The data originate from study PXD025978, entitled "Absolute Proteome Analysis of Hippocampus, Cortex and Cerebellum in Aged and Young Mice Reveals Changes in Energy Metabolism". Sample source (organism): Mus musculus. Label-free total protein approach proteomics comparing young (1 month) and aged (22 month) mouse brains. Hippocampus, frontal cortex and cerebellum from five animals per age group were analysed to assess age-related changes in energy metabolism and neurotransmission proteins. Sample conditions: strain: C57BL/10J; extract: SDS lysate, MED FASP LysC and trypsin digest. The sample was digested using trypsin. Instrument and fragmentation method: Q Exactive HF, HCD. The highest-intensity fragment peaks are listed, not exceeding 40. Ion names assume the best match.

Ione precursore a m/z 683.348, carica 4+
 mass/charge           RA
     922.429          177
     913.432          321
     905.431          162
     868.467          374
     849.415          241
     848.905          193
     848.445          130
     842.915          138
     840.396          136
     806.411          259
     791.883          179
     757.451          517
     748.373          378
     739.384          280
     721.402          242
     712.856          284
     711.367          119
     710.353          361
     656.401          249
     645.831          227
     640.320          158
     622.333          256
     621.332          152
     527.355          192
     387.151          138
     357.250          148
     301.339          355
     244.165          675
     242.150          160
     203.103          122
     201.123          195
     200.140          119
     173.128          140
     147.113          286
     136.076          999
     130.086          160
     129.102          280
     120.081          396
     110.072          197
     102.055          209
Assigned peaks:
y1: 147.11
y2: 244.17
y3: 357.25
y5: 527.36
y6: 656.40
y7: 757.45
y13(2+): 711.37
b2: 242.15
b5: 640.32
b6: 739.38
b12(2+): 712.86
b13(2+): 748.37
y1-H2O: 129.10
y1-NH3: 130.09
b16-NH3(2+): 922.43
int(SL-CO): 173.13
int(SL): 201.12
Imm-E: 102.06
Imm-H: 110.07
Imm-F: 120.08
Imm-Y: 136.08
Suggested sequence: IQFHNVKPECLDAYN[Deamidated]SLTEAVLPK
Estimated probability: 90%
PTMs: deamidation on N15
Calculated monoisotopic mass: 2729.3735 Da
Cleavages seen: 12 of 23
Residues the ladder does not order: I1-Q2, F3-N5, K7-L11, Y14-L17, A20-V21